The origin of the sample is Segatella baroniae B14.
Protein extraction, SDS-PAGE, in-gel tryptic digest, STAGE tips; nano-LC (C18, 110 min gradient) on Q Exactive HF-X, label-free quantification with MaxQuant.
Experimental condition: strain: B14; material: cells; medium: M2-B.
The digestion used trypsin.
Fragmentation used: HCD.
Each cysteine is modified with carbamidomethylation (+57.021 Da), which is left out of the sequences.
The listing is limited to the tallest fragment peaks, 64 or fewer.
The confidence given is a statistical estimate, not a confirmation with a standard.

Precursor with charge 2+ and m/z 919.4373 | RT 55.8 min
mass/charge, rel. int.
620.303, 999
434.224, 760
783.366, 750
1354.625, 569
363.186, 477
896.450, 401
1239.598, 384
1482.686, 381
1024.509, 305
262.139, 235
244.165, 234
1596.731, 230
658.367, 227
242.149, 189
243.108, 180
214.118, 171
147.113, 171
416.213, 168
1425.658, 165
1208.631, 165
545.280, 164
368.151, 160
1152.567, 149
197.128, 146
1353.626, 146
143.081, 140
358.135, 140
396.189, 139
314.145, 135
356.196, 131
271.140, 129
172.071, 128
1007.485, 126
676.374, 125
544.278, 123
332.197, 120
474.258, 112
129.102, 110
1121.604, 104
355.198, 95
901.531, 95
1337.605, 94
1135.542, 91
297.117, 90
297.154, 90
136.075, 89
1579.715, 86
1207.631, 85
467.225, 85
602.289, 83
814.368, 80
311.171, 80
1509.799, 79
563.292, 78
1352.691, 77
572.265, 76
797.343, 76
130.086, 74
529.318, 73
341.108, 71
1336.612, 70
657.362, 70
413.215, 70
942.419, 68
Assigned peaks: 147.113 [y1 +K], 262.139 [y2 +D], 363.186 [y3 +T], 434.224 [y4 +A], 620.303 [y5 +W], 783.366 [y6 +Y], 896.450 [y7 +L], 1024.509 [y8 +Q], 1152.567 [y9 +Q], 1239.598 [y10 +S], 1354.625 [y11 +D], 1425.658 [y12 +A], 1482.686 [y13 +G], 1596.731 [y14 +N], 143.081 [b2 +AA], 242.149 [b3 +V], 356.196 [b4 +N], 413.215 [b5 +G], 814.368 [b9], 942.419 [b10 +Q], 129.102 [y1-H2O], 130.086 [y1-NH3], 416.213 [y4-H2O], 602.289 [y5-H2O], 1007.485 [y8-NH3], 1135.542 [y9-NH3], 1336.612 [y11-H2O], 1337.605 [y11-NH3], 396.189 [b5-NH3], 467.225 [b6-NH3], 797.343 [b9-NH3], 172.071 [int NG], 214.118 [int VN], 243.108 [int NGA], 271.140 [int VNG], 358.135 [int NGAD], 136.075 [imm Y]
First choice: AAVNGADSQQLYWATDK
How sure: almost certain
PTMs: none | Chemical formula: C80H120N22O28 | Monoisotopic mass: 1836.8642 Da | Matched intensity: 73% | Protein: Uncharacterized protein (PBR_1468, D8DTI4) | Species: Segatella baroniae | Observed mass: 1836.860 Da | Order not fixed by the main ion series: none